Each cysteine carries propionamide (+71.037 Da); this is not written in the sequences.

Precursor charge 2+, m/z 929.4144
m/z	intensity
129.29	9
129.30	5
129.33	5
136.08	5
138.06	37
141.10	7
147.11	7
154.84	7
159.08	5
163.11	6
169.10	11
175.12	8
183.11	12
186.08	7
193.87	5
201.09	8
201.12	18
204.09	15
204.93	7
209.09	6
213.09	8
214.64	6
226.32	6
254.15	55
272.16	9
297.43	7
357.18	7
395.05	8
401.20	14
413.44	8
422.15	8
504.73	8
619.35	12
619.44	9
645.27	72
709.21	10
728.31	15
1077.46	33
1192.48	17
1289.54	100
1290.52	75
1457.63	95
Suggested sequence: LSAEPAPDFSDYSEMAK
Match confidence: secure
Modifications: none; Theoretical neutral mass: 1856.8138 Da; Error: +0.2 ppm; Share of listed intensity explained: 64%; Organism: Homo sapiens; Observed mass: 1856.814 Da
Peak annotations:
- 147.11: y1
- 728.31: y6
- 1077.46: y9
- 1192.48: y10
- 1289.54: y11
- 645.27: y11++
- 1457.63: y13
- 201.12: b2
- 272.16: b3
- 401.20: b4
- 183.11: b2-H2O
- 254.15: b3-H2O
- 141.10: internal PA-CO
- 159.08: internal SA
- 169.10: internal PA
- 201.09: internal AE
- 213.09: internal PD
- 136.08: imm(Y)

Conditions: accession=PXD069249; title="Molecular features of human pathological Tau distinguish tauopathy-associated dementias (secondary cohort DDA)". This one is from Homo sapiens. Brain homogenised, sarkosyl-insoluble fraction isolated, FASP digestion with trypsin, C18 desalting; nanoLC (120 min gradient, C18) on Q Exactive, label-free DDA with HCD. Conditions of this sample: material: brain tissue, Brodmann area 39; extract: sarkosyl-insoluble fraction; clinical group: progressive supranuclear palsy. enzyme=trypsin. Recorded with HCD fragmentation (instrument: Q Exactive HF).